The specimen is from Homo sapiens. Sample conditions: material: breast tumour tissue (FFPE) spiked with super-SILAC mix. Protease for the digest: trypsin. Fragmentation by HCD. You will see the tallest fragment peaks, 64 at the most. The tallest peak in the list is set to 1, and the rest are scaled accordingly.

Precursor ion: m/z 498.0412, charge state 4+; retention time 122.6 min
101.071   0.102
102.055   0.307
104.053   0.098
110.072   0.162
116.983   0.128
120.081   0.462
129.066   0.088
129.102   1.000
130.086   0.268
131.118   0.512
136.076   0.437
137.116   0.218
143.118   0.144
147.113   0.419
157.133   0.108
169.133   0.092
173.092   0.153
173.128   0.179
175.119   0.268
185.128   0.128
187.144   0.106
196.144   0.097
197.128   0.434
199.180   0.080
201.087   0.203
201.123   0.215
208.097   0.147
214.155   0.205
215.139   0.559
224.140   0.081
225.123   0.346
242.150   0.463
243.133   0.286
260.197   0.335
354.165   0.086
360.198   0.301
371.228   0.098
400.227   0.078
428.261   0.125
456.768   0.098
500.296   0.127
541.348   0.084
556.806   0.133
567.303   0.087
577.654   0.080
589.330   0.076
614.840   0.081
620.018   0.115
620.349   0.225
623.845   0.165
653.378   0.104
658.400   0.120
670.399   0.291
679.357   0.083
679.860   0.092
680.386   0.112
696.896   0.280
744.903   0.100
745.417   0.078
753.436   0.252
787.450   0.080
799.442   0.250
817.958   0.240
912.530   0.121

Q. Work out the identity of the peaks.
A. 147.11 [y1]; 260.20 [y2]; 360.20 [y8(3+)]; 589.33 [y9(2+)]; 653.38 [y10(2+)]; 696.90 [y11(2+)]; 753.44 [y12(2+)]; 817.96 [y13(2+)]; 242.15 [b2]; 129.10 [y1-H2O]; 130.09 [y1-NH3]; 371.23 [y3-H2O]; 224.14 [b2-H2O]; 225.12 [b2-NH3]; 214.16 [a2]; 101.07 [Imm-Q]; 102.06 [Imm-E]; 120.08 [Imm-F]

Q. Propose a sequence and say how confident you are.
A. LQLELSKVREEFKELK
Confidence: very strong

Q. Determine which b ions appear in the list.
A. b2.

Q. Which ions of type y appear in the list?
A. y1, y2, y8, y9, y10, y11, y12 and y13.

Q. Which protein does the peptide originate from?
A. Prelamin-A/C (LMNA, P02545), residues 102 to 117.

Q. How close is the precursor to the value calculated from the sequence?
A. The theoretical value, m/z 498.0399, yields a relative error of +2.5 ppm.